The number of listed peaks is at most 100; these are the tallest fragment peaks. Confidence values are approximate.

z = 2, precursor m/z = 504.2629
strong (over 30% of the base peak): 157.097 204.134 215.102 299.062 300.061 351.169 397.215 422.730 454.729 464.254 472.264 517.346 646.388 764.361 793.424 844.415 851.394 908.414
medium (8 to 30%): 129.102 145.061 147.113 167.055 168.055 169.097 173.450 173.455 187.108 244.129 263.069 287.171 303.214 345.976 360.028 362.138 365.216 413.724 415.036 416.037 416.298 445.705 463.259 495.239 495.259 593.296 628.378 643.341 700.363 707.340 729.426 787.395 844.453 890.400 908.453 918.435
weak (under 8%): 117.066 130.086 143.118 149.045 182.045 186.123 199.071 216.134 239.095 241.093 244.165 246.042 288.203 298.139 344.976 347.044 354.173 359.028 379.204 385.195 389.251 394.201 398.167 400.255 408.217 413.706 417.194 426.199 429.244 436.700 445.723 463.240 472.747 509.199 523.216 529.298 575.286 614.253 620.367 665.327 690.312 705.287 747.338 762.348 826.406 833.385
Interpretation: VDM(ox)ETIRK
Estimated confidence: 99%
Chemical formula: C41H74N12O15S
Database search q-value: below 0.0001
Order not fixed by the main ion series: none
Interpreted peaks: 147.113 -> y1, 303.214 -> y2, 416.298 -> y3, 517.346 -> y4, 646.388 -> y5, 793.424 -> y6, 397.215 -> y6++, 908.453 -> y7, 454.729 -> y7++, 215.102 -> b2, 362.138 -> b3, 129.102 -> y1-H2O, 130.086 -> y1-NH3, 628.378 -> y5-H2O, 729.426 -> y6-CH4SO, 365.216 -> y6-CH4SO++, 844.453 -> y7-CH4SO, 422.730 -> y7-CH4SO++, 445.723 -> y7-H2O++, 298.139 -> b3-CH4SO, 187.108 -> a2, 472.264 -> precursor-CH4SO++, 495.259 -> precursor-H2O++
Probably co-isolated: VGSGNEIM(ox)GK [z=2] - 157.097 -> b2, 204.134 -> y2, 244.129 -> b3, 351.169 -> y3, 464.254 -> y4, 593.296 -> y5, 707.340 -> y6, 764.361 -> y7, 851.394 -> y8, 908.414 -> y9

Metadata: The study covers Sulfurospirillum multivorans and Sulfurospirillum cavolei NBRC 109482. Sample details: material: cells; extract: crude extract, short SDS gel cleanup. The digesting enzyme was trypsin. Which instrument and fragmentation? Orbitrap Fusion and HCD.